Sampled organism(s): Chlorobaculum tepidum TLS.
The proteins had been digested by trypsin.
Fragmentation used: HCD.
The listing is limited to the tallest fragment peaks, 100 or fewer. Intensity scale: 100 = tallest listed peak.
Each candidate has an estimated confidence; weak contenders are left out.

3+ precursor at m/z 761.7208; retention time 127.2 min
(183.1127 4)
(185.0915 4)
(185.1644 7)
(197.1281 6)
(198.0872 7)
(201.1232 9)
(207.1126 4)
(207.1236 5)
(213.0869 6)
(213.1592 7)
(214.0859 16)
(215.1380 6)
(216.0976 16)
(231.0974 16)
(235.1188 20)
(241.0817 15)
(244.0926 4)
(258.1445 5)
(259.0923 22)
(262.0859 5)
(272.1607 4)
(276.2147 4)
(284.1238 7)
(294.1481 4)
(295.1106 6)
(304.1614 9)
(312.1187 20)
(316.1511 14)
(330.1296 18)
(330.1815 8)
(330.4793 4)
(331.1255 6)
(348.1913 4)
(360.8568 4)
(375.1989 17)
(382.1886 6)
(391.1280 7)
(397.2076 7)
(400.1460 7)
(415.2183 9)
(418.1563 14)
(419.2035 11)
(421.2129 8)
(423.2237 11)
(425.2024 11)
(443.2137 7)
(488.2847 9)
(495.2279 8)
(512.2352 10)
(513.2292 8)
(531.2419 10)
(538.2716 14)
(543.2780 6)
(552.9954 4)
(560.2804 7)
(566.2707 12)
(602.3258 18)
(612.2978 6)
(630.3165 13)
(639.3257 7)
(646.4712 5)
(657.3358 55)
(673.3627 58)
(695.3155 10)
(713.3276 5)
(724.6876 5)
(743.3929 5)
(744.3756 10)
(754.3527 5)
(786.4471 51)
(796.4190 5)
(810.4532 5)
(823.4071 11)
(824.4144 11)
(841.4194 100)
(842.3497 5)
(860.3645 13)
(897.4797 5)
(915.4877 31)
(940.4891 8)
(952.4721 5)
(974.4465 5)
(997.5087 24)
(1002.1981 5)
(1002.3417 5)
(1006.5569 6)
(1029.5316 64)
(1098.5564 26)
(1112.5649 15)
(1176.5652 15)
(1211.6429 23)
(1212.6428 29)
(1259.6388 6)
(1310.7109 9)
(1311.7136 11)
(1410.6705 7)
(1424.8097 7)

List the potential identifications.
EEALSQSDIVITGVPSPHFEK
Assignment confidence: 99%

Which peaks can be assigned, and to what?
a2 at 231.0974 | b2-H2O at 241.0817 | y2-H2O at 258.1445 | b2 at 259.0923 | internal-ALS at 272.1607 | b3-H2O at 312.1187 | internal-SDI at 316.1511 | b3 at 330.1296 | internal-QSD at 331.1255 | internal-PHF at 382.1886 | a4 at 415.2183 | internal-SQSD at 418.1563 | internal-PSPH at 419.2035 | y7++ at 421.2129 | y3 at 423.2237 | b4-H2O at 425.2024 | b4 at 443.2137 | b5-H2O at 512.2352 | y4 at 560.2804 | internal-PSPHF at 566.2707 | y5-H2O at 639.3257 | y5 at 657.3358 | internal-PSPHFE at 695.3155 | y7-H2O at 823.4071 | y7-H2O 13C at 824.4144 | y7 at 841.4194 | b8-H2O at 842.3497 | b8 at 860.3645 | y8 at 940.4891 | y9 at 997.5087 | y10 at 1098.5564 | y11 at 1211.6429 | y11 13C at 1212.6428 | y12 at 1310.7109 | y12 13C at 1311.7136
Probably co-isolated: ISFM(ox)NEIANIAER (2+, m/z 762.38): b2 at 201.1232 | y2 at 304.1614 | b3 at 348.1913 | y3 at 375.1989 | y4 at 488.2847 | b4 at 495.2279 | y5 at 602.3258 | y6 at 673.3627 | y7 at 786.4471 | y8 at 915.4877 | y9 at 1029.5316 | y10 at 1176.5652 | y12 at 1410.6705